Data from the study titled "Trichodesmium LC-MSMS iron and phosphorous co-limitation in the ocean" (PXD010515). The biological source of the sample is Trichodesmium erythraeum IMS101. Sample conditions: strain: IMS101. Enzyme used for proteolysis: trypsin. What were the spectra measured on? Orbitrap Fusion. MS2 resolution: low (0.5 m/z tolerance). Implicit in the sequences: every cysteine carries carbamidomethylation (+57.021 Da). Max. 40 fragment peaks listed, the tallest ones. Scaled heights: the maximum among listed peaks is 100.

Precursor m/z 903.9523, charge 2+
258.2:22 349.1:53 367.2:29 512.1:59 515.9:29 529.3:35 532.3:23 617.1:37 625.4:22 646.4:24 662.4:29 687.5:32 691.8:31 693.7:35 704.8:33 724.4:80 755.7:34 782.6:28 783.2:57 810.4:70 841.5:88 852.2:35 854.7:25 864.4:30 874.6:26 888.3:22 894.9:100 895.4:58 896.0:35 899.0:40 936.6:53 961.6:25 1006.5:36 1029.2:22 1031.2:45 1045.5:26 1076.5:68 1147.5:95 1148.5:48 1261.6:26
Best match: QPASYIADTTTANAQVR
ID confidence: strong
Could also be: none in contention
Modified residues: none; Elemental formula: C76H123N23O28; Monoisotopic mass: 1805.8908 Da; Precursor mass error: -0.4 ppm; Share of listed intensity explained: 26%; Cleavages seen: 3 of 16; Source protein: magnesium chelatase (Tery_3224, Q10ZI2); Location: 1191-1207
Identified fragments:
  367.2 b4-NH3+
  529.3 b5-H2O+
  782.6 y15-H2O++
  894.9 parent-H2O++
  961.6 y9+
  1076.5 y10+
  1147.5 y11+
  1148.5 y11+ isotope